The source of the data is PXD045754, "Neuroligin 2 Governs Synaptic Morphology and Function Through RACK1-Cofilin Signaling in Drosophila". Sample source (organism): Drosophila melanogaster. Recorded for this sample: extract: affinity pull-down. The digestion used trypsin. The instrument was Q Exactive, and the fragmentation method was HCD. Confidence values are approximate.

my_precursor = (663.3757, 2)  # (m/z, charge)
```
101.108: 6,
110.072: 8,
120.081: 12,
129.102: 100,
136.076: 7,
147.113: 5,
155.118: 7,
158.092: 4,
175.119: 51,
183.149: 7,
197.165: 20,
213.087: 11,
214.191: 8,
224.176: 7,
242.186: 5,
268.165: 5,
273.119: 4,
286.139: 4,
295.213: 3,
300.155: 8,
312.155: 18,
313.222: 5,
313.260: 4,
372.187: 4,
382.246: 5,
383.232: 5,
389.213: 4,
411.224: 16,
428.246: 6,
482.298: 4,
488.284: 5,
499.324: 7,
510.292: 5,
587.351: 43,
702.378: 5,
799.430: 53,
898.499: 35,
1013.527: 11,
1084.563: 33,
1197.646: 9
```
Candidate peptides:
1. KIADVPDVVVDR - 0.99
Modifications: none; Chemical formula: C58H100N16O19; Intensity explained: 65%; From protein: Isoform A of Calcium-transporting ATPase sarcoplasmic/endoplasmic reticulum type (SERCA, P22700-2); Protein's organism: Drosophila melanogaster; Observed mass: 1324.737 Da; Residues whose order the peaks leave open: V10-D11
Annotation:
```
101.108: 6 [a1],
110.072: 8 [unassigned],
120.081: 12 [unassigned],
129.102: 100 [unassigned],
136.076: 7 [unassigned],
147.113: 5 [unassigned],
155.118: 7 [unassigned],
158.092: 4 [y1-17],
175.119: 51 [y1],
183.149: 7 [unassigned],
197.165: 20 [unassigned],
213.087: 11 [int PD],
214.191: 8 [a2],
224.176: 7 [b2-18],
242.186: 5 [b2],
268.165: 5 [unassigned],
273.119: 4 [y2-17],
286.139: 4 [int ADV],
295.213: 3 [b3-18],
300.155: 8 [int IAD],
312.155: 18 [int DVP],
313.222: 5 [b3],
313.260: 4 [unassigned],
372.187: 4 [y3-17],
382.246: 5 [unassigned],
383.232: 5 [unassigned],
389.213: 4 [y3],
411.224: 16 [b4-17],
428.246: 6 [b4],
482.298: 4 [unassigned],
488.284: 5 [y4],
499.324: 7 [unassigned],
510.292: 5 [b5-17],
587.351: 43 [y5],
702.378: 5 [y6],
799.430: 53 [y7],
898.499: 35 [y8],
1013.527: 11 [y9],
1084.563: 33 [y10],
1197.646: 9 [y11]
```